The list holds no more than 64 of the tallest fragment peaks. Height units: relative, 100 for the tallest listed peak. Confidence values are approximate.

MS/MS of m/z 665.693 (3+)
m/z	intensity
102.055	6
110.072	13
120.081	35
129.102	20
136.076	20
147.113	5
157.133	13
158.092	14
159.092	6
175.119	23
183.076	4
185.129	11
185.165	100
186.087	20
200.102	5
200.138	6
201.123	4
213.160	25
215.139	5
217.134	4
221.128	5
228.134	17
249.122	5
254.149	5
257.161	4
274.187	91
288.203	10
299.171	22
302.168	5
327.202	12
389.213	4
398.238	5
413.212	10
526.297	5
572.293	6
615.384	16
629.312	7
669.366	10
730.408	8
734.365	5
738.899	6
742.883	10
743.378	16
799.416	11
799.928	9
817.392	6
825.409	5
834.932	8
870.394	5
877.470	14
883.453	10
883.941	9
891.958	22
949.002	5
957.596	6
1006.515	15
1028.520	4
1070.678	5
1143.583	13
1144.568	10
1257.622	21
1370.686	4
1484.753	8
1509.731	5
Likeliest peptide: VINAININHEFDLLDVR
Match probability: 0.99
Modified residues: none
Source protein: Beta-1,4-mannosyl-glycoprotein 4-beta-N-acetylglucosaminyltransferase (Mgat3, Q10470)
Location: 212-228
Identified fragments: y1 175.119 | y2 274.187 | y3 389.213 | y5 615.384 | y6 730.408 | y7 877.470 | y8 1006.515 | y9 1143.583 | y9^2 572.293 | y10 1257.622 | y10^2 629.312 | y11 1370.686 | y12 1484.753 | y12^2 742.883 | y13^2 799.416 | y14^2 834.932 | y15^2 891.958 | b2 213.160 | b3 327.202 | b4 398.238 | y1-NH3 158.092 | y2-NH3 257.161 | y12-NH3^2 734.365 | y15-NH3^2 883.453 | a2 185.165 | AI-CO internal 157.133 | AI internal 185.129 | NA internal 186.087 | IN-CO internal 200.138 | IN internal 228.134 | INA internal 299.171 | NAIN internal 413.212 | imm. E 102.055 | imm. H 110.072 | imm. F 120.081

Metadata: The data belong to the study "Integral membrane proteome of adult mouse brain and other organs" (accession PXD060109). The sample material stems from Mus musculus. Sample details: genotype: wild type; material: kidney; extract: integral membrane fraction (carbonate-extracted); time: adult. Digestion protease: trypsin.